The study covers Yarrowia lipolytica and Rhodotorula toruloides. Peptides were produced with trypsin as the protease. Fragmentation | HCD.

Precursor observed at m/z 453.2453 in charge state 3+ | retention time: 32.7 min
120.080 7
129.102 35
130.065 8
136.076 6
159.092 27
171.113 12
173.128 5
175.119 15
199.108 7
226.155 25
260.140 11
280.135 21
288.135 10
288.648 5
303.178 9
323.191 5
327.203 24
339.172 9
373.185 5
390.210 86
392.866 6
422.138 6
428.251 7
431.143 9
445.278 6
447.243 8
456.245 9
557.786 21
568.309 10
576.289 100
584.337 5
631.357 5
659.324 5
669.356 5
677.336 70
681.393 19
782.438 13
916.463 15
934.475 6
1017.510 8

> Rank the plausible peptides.
PKPTSGLTWSQR
Probability correct: 99%

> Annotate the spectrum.
- W immonium, 159.09
- internal-GL, 171.11
- y1, 175.12
- internal-PT, 199.11
- b2, 226.16
- internal-TW-CO, 260.14
- y4-NH3 2+, 280.14
- internal-TW, 288.14
- y4 2+, 288.65
- y2, 303.18
- internal-KPT, 327.20
- y5 2+, 339.17
- y3-NH3, 373.19
- y3, 390.21
- parent-H2O 3+, 447.24
- internal-PTSGL, 456.25
- y10-H2O 2+, 557.79
- b6, 568.31
- y4, 576.29
- y5-H2O, 659.32
- y5, 677.34
- b7, 681.39
- b8, 782.44
- y8-H2O, 916.46
- y8, 934.48
- y9-H2O, 1017.51

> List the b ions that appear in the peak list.
b2, b6, b7 and b8.

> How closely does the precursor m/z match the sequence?
A theoretical m/z of 453.2456 puts the error at -0.7 ppm.